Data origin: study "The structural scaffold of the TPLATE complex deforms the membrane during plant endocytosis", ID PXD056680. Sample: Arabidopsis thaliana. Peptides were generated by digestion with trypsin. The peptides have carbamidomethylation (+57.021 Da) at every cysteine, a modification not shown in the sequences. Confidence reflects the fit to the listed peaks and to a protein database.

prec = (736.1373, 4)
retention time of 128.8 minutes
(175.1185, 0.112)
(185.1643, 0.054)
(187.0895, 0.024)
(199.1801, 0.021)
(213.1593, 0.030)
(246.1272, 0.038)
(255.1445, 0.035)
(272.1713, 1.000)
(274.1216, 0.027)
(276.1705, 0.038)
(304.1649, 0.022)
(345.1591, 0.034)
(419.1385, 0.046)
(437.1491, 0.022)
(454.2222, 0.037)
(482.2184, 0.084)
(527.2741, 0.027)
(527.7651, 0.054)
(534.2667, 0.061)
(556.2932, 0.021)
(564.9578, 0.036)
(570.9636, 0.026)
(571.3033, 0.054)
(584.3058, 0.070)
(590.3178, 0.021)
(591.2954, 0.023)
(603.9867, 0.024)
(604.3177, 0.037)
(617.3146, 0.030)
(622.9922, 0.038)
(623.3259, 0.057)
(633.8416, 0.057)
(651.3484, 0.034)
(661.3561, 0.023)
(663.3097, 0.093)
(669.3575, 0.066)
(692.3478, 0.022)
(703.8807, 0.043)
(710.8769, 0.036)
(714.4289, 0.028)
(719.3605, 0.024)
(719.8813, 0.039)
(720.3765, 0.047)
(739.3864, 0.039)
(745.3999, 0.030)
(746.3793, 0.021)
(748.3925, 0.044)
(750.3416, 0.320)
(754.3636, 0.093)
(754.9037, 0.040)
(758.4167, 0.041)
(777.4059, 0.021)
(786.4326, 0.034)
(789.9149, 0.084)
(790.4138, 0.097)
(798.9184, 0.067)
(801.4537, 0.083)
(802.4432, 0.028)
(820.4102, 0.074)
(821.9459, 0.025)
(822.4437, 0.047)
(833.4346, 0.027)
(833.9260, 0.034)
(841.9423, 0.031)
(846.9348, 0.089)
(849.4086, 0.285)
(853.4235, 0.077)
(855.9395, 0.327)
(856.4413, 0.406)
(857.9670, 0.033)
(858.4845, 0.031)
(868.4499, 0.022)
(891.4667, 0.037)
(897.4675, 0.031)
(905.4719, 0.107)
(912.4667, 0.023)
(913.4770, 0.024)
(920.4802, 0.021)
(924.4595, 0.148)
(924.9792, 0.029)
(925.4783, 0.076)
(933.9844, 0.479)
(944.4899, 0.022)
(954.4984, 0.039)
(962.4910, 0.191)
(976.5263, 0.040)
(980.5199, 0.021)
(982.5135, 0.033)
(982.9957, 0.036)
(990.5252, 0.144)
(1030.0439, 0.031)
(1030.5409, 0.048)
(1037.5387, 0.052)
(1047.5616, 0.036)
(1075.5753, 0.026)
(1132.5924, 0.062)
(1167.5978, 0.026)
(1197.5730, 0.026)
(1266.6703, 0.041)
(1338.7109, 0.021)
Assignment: [Carbamyl]-MVAHPLQPHLVATGTNVGIIVSEFDPR - 70%
Annotation:
175.1185 y1
185.1643 int(LV-28)
213.1593 int(LV)
246.1272 a2
255.1445 y2-17
272.1713 y2
274.1216 b2
345.1591 b3
454.2222 a4
482.2184 b4
527.7651 b9^2+
534.2667 y4
570.9636 b16^3+
584.3058 b10^2+
603.9867 b17^3+
604.3177 b17^3+ isotope
622.9922 b18^3+
623.3259 b18^3+ isotope
633.8416 b11^2+
663.3097 y5
669.3575 b12^2+
692.3478 b6
710.8769 b13-18^2+
719.8813 b13^2+
720.3765 b13^2+ isotope
739.3864 b14-18^2+
748.3925 b14^2+
750.3416 y6
789.9149 b15-18^2+
790.4138 b15-17^2+
798.9184 b15^2+
820.4102 b7
846.9348 b16-18^2+
849.4086 y7
855.9395 b16^2+
856.4413 b16^2+ isotope
905.4719 b17^2+
924.9792 b18-18^2+
925.4783 b18-17^2+
933.9844 b18^2+
944.4899 y8-18
962.4910 y8
990.5252 b19^2+
1075.5753 y9
1132.5924 y10
1167.5978 b10
1266.6703 b11